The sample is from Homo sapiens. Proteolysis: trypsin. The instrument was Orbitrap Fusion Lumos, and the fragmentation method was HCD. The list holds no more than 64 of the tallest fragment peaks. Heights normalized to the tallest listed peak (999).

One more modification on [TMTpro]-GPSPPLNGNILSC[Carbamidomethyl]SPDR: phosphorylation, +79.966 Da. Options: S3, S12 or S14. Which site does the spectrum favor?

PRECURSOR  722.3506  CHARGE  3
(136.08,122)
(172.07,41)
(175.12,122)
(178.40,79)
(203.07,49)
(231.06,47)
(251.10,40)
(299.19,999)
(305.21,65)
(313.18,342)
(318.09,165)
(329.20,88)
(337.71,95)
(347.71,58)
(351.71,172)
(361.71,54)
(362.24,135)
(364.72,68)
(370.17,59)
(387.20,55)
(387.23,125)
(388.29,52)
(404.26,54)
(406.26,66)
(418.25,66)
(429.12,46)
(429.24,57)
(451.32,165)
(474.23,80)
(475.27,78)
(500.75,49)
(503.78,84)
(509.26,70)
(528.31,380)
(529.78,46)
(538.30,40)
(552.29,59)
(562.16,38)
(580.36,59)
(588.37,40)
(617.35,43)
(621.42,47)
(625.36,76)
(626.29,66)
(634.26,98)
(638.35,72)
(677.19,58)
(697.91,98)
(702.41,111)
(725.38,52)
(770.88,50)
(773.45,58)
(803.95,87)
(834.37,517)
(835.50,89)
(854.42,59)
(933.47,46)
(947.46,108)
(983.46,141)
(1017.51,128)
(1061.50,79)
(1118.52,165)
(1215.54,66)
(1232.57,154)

The site is S3, and the peptide is written [TMTpro]-GPS[Phospho]PPLNGNILSC[Carbamidomethyl]SPDR. Fits S3, not S12: y7 at 834.37, y10 at 1118.52 and y11 at 1232.57. The fragment evidence, y7 at 834.37, y10 at 1118.52 and y11 at 1232.57, agrees with S3 but not with S14.

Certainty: high
Peak annotations:
175.12,y1
387.20,y3
474.23,y4
634.26,y5
834.37,y7
947.46,y8
1061.50,y9
1118.52,y10
1232.57,y11
362.24,b1
626.29,b3
933.47,b6
370.17,y3-NH3
1215.54,y11-NH3
528.31,b3-H3PO4
625.36,b4-H3PO4
835.50,b6-H3PO4
305.21,cleaved tag